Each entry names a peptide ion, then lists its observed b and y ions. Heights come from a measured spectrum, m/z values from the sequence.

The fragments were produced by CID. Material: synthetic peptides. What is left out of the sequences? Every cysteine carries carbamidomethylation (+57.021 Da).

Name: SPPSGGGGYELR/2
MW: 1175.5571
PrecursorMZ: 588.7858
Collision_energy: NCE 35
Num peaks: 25
175.119 1 y1
185.092 8 b2
282.145 3 b3
288.203 9 y2
369.177 4 b4
376.190 1 y7^2
404.701 1 y8^2
417.246 2 y3
426.198 4 b5
448.217 1 y9^2
483.220 3 b6
496.743 93 y10^2
540.241 2 b7
545.270 49 y11^2
597.263 1 b8
637.330 4 y5
694.352 6 y6
751.373 12 y7
760.326 2 b9
808.395 18 y8
889.369 7 b10
895.427 18 y9
992.480 100 y10
1002.453 2 b11
1089.532 1 y11

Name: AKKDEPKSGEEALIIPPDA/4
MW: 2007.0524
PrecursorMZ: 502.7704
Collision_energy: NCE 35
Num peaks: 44
148.425 1 b4^3
191.439 1 b5^3
200.139 1 b2
205.082 3 y2
222.134 1 b4^2
266.489 1 b7^3
295.499 1 b8^3
302.135 5 y3
328.234 1 b3
335.182 2 b6^2
357.521 1 b10^3
399.187 55 y4
399.229 55 b7^2
400.535 15 b11^3
424.214 21 b12^3
442.745 1 b8^2
443.261 2 b4
461.909 69 b13^3
471.256 4 b9^2
512.271 14 y5
535.777 2 b10^2
569.649 12 b16^3
572.304 3 b5
600.299 10 b11^2
603.647 10 y17^3
625.356 17 y6
635.817 55 b12^2
646.346 4 y18^3
669.357 2 b6
670.359 2 y13^2
692.359 90 b13^2
718.885 1 y14^2
738.440 2 y7
748.901 100 b14^2
783.406 1 y15^2
797.452 2 b7
805.443 95 b15^2
809.477 1 y8
853.970 2 b16^2
884.484 1 b8
902.496 1 b17^2
938.519 1 y9
941.505 1 b9
1067.562 1 y10

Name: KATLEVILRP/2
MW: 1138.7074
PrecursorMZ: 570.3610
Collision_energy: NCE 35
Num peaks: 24
200.139 3 b2
272.160 4 b5^2
272.172 4 y2
299.208 1 y5^2
301.187 1 b3
321.695 1 b6^2
378.237 1 b7^2
385.256 5 y3
414.271 3 b4
420.271 1 y7^2
434.779 1 b8^2
498.340 13 y4
506.314 1 y9^2
512.829 100 b9^2
543.314 6 b5
597.408 12 y5
642.382 4 b6
726.451 17 y6
755.466 4 b7
839.535 9 y7
868.550 5 b8
940.583 20 y8
1011.620 20 y9
1024.651 3 b9

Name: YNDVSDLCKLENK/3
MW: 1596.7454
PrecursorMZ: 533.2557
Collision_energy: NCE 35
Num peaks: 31
195.603 1 y3^2
252.145 1 y4^2
261.156 7 y2
278.114 11 b2
316.192 1 y5^2
390.198 1 y3
393.140 6 b3
396.208 2 y6^2
452.750 8 y7^2
492.209 2 b4
503.282 2 y4
510.263 5 y8^2
548.242 1 b9^2
553.779 53 y9^2
579.241 1 b5
603.313 21 y10^2
631.377 1 y5
660.827 100 y11^2
669.306 2 b11^2
694.268 2 b6
717.848 32 y12^2
726.327 1 b12^2
791.408 1 y6
807.352 1 b7
904.492 1 y7
967.383 1 b8
1019.519 1 y8
1095.478 1 b9
1106.551 1 y9
1208.562 1 b10
1320.646 1 y11